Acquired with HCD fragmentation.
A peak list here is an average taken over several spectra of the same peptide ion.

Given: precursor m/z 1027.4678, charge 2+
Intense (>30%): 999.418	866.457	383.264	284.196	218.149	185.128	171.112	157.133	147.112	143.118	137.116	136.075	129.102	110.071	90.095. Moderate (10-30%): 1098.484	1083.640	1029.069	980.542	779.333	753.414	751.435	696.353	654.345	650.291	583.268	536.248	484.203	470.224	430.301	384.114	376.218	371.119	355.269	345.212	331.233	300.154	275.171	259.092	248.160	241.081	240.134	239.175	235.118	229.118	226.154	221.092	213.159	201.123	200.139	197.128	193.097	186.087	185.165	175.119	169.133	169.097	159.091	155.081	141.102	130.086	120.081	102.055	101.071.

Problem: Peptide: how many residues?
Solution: It has 19 residues.

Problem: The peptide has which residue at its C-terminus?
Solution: K, that is, lysine.

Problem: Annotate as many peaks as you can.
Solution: 147.112 -> y1+ +K, 218.149 -> y2+ +A, 275.171 -> y3+ +G, 376.218 -> y4+ +T, 536.248 -> y5+ +C(+57.02), 650.291 -> y6+ +N, 779.333 -> y7+ +E, 999.418 -> y9+ +GY, 1098.484 -> y10+ +V, 185.128 -> b2+ +AI, 129.102 -> y1-H2O+, 130.086 -> y1-NH3+, 200.139 -> y2-H2O+, 201.123 -> y2-NH3+, 157.133 -> a2+, 102.055 -> E immonium, 136.075 -> Y immonium, 159.091 -> W immonium

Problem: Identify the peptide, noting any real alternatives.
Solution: AIEENGGWVVGYENC(+57.02)TGAK
Certainty: near certain, 99%
Could also be: none close

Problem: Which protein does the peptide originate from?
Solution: Putative dehydratase subunit YjiM (yjiM, P39384), residues 259 to 277.

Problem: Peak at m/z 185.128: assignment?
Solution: m/z: 185.128 | Ion: b2+ | Description: the first 2 residues (AI), charge 1+

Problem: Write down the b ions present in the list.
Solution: b2.

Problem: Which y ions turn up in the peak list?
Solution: y1, y2, y3, y4, y5, y6, y7, y9 and y10.